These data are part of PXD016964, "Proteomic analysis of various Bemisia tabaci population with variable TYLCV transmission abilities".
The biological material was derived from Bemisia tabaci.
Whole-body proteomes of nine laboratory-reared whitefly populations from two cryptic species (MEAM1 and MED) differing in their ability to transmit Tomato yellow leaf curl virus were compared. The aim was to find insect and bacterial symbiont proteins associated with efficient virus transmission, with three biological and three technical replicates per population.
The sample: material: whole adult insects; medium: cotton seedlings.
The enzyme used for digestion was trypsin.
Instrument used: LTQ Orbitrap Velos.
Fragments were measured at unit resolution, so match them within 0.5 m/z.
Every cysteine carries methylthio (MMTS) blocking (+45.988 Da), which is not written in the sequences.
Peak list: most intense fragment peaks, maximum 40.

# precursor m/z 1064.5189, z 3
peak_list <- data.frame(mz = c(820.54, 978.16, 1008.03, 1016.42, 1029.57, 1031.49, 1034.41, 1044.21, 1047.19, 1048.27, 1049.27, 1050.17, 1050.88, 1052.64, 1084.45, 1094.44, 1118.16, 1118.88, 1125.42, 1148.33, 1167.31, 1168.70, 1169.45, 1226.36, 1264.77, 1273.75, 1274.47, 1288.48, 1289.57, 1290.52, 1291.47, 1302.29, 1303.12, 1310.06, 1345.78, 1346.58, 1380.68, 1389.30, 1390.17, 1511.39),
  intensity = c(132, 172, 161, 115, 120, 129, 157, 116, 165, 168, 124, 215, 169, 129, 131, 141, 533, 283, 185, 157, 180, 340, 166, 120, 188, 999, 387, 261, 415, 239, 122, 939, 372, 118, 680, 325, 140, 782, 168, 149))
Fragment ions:
y8 820.54
y11 +FGT 1125.42
y21++ 1118.16
y22++ +T 1168.70
y24++ +PL 1273.75
y25++ +G 1302.29
y26++ +S 1345.78
y27++ +S 1389.30
y29++ +DE 1511.39
b20++ 1034.41
y24-H2O++ 1264.77
y29+++ or y19-H2O++ 1008.03
Proposed sequence: VADESSGPLTTTQFHPDGLIFGTGTTDSLVK
Confidence: fairly high, 90%
Other candidates: none found
Molecular formula: C140H219N35O50 | Precursor error: -10.1 ppm | Intensity explained: 50% | Bonds covered: 9 of 30 | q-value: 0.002 | Protein match: Pre-mRNA-processing factor 19 (BEMITA_LOCUS13071, A0A9P0F8Z6) | Position in protein: 344-374 | Protein's organism: Bemisia tabaci | Neutral mass: 3190.535 Da